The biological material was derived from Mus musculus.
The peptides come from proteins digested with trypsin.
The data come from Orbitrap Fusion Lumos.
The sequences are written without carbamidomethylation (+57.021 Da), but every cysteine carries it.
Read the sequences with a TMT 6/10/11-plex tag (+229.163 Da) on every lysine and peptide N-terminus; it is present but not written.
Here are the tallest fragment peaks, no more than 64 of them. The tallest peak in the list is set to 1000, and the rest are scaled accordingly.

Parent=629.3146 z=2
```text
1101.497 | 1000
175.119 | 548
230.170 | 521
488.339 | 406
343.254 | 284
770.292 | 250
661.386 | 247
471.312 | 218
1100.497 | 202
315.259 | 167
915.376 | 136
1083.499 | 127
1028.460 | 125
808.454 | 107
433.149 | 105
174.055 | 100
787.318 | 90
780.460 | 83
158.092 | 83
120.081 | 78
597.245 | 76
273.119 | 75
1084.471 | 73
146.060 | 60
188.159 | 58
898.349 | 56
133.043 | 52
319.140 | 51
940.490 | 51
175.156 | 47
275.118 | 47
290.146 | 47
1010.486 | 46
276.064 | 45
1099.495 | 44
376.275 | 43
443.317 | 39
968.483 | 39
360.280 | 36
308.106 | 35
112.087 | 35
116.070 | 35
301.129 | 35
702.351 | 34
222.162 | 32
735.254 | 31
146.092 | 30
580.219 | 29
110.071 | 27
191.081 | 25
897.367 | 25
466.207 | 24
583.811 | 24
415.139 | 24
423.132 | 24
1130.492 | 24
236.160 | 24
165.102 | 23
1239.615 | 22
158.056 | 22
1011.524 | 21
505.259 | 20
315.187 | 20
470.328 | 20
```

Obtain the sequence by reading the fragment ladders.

For precursor m/z 629.3146 and charge 2+: neutral mass 1256.615 Da.

The y ladder begins at 19.018 (water plus a proton) and is read from the C-terminus:
y1 175.119: +156.101 = R
y2 290.146: +115.027 = D
y4 597.245: +307.099 = possibly C(+57.02) + F (order not shown)
y5 787.318: +190.073 = W(+3.99)
y6 915.376: +128.058 = Q
Between the last y ion and the whole peptide (MH+): 342.25 = L/I with the terminal +229.16

Take a proton (1.007) as the start and read the b series from the N-terminus:
b1 343.254: +342.247 = L/I with the terminal +229.16
b2 471.312: +128.058 = Q
b3 661.386: +190.074 = W(+3.99)
b4 808.454: +147.068 = F
b5 968.483: +160.029 = C(+57.02)
Whole peptide (MH+, less water) minus the last b ion: 271.13 = possibly D + R (order not shown)

The peptide matched here is LQW(+3.99)FCDR; its mass is calculated as 1256.617 Da. The mass differences alone cannot distinguish L from I.

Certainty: 0.90
Identified fragments:
y1 +R: 175.119
y2 +D: 290.146
y4 +FC: 597.245
y5 +W(+3.99): 787.318
y6 +Q: 915.376
b1 +L: 343.254
b2 +Q: 471.312
b3 +W(+3.99): 661.386
b4 +F: 808.454
b5 +C: 968.483
y1-NH3: 158.092
y2-NH3: 273.119
y3-NH3: 433.149
y4-NH3: 580.219
y5-NH3: 770.292
y6-H2O: 897.367
y6-NH3: 898.349
a1: 315.259
a2: 443.317
a4: 780.460
a5: 940.490
int. CD: 276.064
int. FC: 308.106
int. QW(+3.99): 319.140
int. FCD: 423.132
int. QW(+3.99)F: 466.207
immonium R-NH3: 112.087
immonium F: 120.081
immonium C(cam): 133.043
tag ion: 230.170